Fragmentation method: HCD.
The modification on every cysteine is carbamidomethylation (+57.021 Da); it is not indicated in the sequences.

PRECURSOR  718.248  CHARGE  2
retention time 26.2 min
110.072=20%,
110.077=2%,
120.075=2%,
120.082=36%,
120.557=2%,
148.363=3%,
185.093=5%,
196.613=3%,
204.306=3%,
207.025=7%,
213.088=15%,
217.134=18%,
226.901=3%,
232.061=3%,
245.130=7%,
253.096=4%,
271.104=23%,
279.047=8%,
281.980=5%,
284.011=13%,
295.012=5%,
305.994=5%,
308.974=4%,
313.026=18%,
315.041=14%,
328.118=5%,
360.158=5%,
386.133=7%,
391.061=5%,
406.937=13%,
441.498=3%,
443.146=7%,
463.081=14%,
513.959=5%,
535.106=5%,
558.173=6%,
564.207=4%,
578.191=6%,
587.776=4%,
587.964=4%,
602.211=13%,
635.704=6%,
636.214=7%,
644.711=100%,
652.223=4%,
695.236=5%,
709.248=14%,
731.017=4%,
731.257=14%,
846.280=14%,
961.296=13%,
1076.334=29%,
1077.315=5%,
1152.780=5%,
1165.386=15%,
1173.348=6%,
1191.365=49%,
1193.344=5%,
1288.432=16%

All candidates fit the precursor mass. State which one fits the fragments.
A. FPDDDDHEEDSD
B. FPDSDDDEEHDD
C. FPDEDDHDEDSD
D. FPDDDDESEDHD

FPDDDDESEDHD (D). Matching b and y ions: 9 for A, 7 for B, 6 for C and 13 for D.

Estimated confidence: very strong, 99%
Peak identities: {"271.104": "y2", "386.133": "y3", "602.211": "y5", "731.257": "y6", "846.280": "y7", "961.296": "y8", "1076.334": "y9", "1191.365": "y10", "1288.432": "y11", "644.711": "y11++", "245.130": "b2", "360.158": "b3", "1165.386": "b10", "253.096": "y2-H2O", "1173.348": "y10-H2O", "635.704": "y11-H2O++", "217.134": "a2", "709.248": "parent-H2O++", "185.093": "internal PD-CO", "213.088": "internal PD", "328.118": "internal PDD", "443.146": "internal PDDD", "558.173": "internal PDDDD", "110.072": "immonium H", "120.082": "immonium F"}